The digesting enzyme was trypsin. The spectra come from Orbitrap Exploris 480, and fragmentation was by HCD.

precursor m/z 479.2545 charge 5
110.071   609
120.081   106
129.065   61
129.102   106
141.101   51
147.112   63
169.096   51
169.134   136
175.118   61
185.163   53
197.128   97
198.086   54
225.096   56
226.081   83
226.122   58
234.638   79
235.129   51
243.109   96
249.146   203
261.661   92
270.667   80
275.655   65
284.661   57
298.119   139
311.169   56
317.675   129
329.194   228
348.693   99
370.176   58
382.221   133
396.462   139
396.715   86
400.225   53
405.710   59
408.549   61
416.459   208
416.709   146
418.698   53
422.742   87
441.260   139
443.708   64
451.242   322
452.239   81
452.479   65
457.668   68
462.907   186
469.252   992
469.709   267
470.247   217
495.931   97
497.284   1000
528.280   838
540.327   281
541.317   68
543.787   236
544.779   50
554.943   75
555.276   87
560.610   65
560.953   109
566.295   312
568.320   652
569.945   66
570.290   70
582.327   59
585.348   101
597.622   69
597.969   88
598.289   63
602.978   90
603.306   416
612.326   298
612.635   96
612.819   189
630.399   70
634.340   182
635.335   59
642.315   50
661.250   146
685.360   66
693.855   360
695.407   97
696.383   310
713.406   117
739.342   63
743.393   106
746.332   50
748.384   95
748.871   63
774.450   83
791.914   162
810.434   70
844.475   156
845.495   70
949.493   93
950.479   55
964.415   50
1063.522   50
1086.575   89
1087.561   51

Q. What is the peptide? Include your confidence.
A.
#1 RPAGSVQNPVYHNQPLHPAPGR - confident

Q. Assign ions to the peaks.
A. 175.118 [y1]; 329.194 [y3]; 400.225 [y4]; 497.284 [y5]; 249.146 [y5++]; 634.340 [y6]; 317.675 [y6++]; 844.475 [y8]; 422.742 [y8++]; 1086.575 [y10]; 543.787 [y10++]; 612.326 [y11++]; 408.549 [y11+++]; 693.855 [y12++]; 462.907 [y12+++]; 743.393 [y13++]; 495.931 [y13+++]; 791.914 [y14++]; 528.280 [y14+++]; 566.295 [y15+++]; 382.221 [b4]; 469.252 [b5]; 235.129 [b5++]; 568.320 [b6]; 284.661 [b6++]; 696.383 [b7]; 348.693 [b7++]; 810.434 [b8]; 405.710 [b8++]; 451.242 [b5-H2O]; 226.122 [b5-H2O++]; 275.655 [b6-H2O++]; 396.715 [b8-H2O++]; 441.260 [a5]; 540.327 [a6]; 129.065 [int(AG)]; 141.101 [int(PA-CO)]; 169.096 [int(PA)]; 169.134 [int(PV-CO)]; 197.128 [int(PV)]; 243.109 [int(QN)]; 311.169 [int(NPV)]; 110.071 [immonium H]

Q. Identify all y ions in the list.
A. y1, y3, y4, y5, y6, y8, y10, y11, y12, y13, y14 and y15.

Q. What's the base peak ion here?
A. The peak at m/z 497.284 is y5: the last 5 residues (PAPGR), charge 1+.

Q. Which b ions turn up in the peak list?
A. b4, b5, b6, b7 and b8.

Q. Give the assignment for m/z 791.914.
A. m/z 791.914 is identified as y14++, representing the last 14 residues (PVYHNQPLHPAPGR), charge 2+.